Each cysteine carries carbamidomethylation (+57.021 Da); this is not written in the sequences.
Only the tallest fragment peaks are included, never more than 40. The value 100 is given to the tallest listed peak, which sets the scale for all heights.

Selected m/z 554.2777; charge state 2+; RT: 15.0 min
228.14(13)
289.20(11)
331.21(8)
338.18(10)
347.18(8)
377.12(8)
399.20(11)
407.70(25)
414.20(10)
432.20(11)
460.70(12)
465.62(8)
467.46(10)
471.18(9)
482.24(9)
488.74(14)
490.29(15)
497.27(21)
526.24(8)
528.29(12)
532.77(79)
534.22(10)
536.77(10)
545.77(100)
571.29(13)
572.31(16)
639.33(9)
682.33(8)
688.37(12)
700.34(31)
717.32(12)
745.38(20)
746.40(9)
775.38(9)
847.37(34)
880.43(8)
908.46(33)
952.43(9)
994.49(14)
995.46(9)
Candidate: unidentified
Neutral mass: 1106.541 Da

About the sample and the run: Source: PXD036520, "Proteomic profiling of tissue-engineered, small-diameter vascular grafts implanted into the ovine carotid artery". The sample was sourced from Ovis aries. Digestion enzyme: trypsin. Spectra from timsTOF Pro.